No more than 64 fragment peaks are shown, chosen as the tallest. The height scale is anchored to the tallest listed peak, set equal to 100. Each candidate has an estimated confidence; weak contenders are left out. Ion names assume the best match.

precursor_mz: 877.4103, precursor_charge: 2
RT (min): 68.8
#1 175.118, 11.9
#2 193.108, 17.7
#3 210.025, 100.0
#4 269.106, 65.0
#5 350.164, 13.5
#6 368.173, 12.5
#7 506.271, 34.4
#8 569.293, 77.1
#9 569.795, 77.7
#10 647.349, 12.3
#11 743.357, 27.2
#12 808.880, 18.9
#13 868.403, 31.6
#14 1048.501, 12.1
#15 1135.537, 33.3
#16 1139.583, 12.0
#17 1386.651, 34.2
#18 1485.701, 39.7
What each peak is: 269.106 b2, 1485.701 y15, 1386.651 y14, 1135.537 y11, 868.403 prec-H2O^2+, 743.357 y15^2+, 808.880 y16^2+, 350.164 b3-H2O, 368.173 b3, 647.349 y5, 1048.501 y10, 175.118 y1
Match: HMVGGHSAGASDEMVLR, probability 90%
Modifications: none | Precursor mass error: +1.4 ppm | Intensity explained: 49% | Bonds covered: 7 of 16 | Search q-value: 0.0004 | Order not fixed by the main ion series: G4-H6, A8-D12, E13-L16

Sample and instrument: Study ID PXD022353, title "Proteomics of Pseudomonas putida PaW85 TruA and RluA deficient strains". Sample: Pseudomonas putida KT2440. Conditions of this sample: strain: PaW85 (KT2440 isogenic); material: whole cells; genotype: truA deletion; medium: M9 glucose + casamino acids; time: mid-log phase. Proteins were subjected to digestion with trypsin. Recorded on LTQ Orbitrap XL.